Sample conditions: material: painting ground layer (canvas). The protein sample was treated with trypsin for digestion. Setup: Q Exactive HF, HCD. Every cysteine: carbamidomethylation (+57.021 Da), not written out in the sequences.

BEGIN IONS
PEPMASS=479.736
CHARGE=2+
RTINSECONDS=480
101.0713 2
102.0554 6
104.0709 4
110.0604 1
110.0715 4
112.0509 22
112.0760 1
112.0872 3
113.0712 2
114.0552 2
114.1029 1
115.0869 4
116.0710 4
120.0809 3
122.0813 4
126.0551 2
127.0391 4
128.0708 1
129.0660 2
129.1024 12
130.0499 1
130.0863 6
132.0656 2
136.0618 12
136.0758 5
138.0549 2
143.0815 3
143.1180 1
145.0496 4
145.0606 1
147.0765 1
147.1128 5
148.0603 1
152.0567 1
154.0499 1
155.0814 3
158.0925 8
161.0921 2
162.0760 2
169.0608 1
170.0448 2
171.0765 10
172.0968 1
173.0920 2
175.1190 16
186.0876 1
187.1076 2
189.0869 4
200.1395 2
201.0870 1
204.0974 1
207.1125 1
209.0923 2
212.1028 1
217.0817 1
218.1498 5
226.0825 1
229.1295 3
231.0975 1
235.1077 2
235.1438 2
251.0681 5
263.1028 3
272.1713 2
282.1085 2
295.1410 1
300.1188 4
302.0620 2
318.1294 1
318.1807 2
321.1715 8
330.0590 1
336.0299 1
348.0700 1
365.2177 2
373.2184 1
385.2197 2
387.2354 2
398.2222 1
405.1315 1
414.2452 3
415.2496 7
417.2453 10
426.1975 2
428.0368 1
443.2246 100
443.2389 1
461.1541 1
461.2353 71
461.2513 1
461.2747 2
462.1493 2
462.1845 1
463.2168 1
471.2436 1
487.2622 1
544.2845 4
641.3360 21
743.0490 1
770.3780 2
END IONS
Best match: STEPGNTPR
Certainty: 0.99
Molecular formula: C38H63N13O16
Bond coverage: 7 of 8
Neutral mass: 957.457 Da
Specificity: one end was not made by the enzyme
Ions assigned:
m/z 102.0554: immonium E
m/z 112.0872: immonium R-NH3
m/z 158.0925: y1-NH3
m/z 161.0921: a2
m/z 171.0765: b2-H2O
m/z 175.1190: y1
m/z 189.0869: b2
m/z 272.1713: y2
m/z 300.1188: b3-H2O
m/z 318.1294: b3
m/z 321.1715: y6(2+)
m/z 373.2184: y3
m/z 487.2622: y4
m/z 544.2845: y5
m/z 641.3360: y6
m/z 770.3780: y7